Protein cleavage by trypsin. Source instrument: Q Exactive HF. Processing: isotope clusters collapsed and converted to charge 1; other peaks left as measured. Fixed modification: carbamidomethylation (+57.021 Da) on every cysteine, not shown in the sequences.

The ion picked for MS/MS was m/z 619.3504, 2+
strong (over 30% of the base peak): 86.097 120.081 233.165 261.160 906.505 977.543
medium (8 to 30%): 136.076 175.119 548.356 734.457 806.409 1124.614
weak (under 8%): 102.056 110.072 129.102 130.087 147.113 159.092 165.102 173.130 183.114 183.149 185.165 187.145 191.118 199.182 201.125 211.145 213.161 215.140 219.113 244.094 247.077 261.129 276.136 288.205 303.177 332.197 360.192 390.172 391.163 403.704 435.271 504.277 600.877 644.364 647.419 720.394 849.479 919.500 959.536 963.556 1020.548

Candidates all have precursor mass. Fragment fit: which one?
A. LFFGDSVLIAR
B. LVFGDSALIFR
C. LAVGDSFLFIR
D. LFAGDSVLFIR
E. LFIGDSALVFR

It's D: LFAGDSVLFIR. Matched b and y ions per candidate: 4 for A, 5 for B, 5 for C, 12 for D and 4 for E.

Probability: 99%
What each peak is:
- imm L/I, 86.10
- imm F, 120.08
- y(1), 175.12
- int. VL-CO, 185.17
- int. FA-CO, 191.12
- int. VL, 213.16
- int. FA, 219.11
- a(2), 233.17
- int. AGD, 244.09
- b(2), 261.16
- int. FAG, 276.14
- y(2), 288.21
- b(3), 332.20
- int. FAGD, 391.16
- y(3), 435.27
- y(4), 548.36
- y(5), 647.42
- y(6), 734.46
- y(7), 849.48
- y(8), 906.51
- y(9)-H2O, 959.54
- y(9), 977.54
- y(10), 1124.61